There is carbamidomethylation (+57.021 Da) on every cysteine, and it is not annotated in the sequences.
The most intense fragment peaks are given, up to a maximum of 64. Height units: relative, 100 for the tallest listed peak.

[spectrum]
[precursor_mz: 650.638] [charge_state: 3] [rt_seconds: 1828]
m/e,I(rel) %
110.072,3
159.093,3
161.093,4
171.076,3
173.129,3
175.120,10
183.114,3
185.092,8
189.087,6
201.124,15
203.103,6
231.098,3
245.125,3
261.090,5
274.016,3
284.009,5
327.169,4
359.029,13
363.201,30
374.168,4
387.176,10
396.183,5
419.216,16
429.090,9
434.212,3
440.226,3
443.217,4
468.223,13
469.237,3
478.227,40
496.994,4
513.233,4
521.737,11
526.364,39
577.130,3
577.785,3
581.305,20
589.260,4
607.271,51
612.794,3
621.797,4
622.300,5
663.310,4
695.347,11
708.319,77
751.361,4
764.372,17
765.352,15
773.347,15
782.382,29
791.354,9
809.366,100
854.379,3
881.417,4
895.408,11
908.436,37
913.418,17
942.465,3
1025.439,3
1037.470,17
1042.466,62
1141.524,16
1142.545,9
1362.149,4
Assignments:
ion	m/z
y(7)	809.37
y(6)	708.32
b(10)	1042.47
y(5)	607.27
y(4)	478.23
y(8)	908.44
y(3)	363.20
b(8)	782.38
b(6)	581.31
b(9)	913.42
b(8)-H2O	764.37
y(9)	1037.47
b(11)	1141.52
int(VT)	201.12
b(8)-NH3	765.35
b(5)	468.22
b(10)²⁺	521.74
b(9)-H2O	895.41
b(7)	695.35
y(1)	175.12
y(7)-H2O	791.35
int(TT-H2O)	185.09
b(2)	189.09
int(TT)	203.10
int(ME)	261.09
b(12)²⁺+i	622.30
y(7)-H2O²⁺	396.18
y(5)-H2O	589.26
a(2)	161.09
y(16)²⁺	881.42
b(12)²⁺	621.80
b(13)-H2O²⁺	663.31
imm H	110.07
b(10)-NH3	1025.44
a(5)	440.23
b(2)-H2O	171.08
int(VT-H2O)	183.11
y(2)-NH3	245.13
int(TE)	231.10
b(12)-H2O²⁺	612.79
int(VT-CO)	173.13
Rank 1: TSAAHLNSMEVTTEDTSR
Estimated probability: 99%
Molecular formula: C77H128N24O33S; Monoisotopic mass: 1948.8796 Da; Protein: Uncharacterized protein C11orf24 (C11orf24, Q96F05); Position in protein: 69-86; Species: Homo sapiens; Stretches of unproven order: T1-S2, A3-H5, T16-S17

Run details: In terms of species, the sample is from Homo sapiens. Fragmentation | HCD.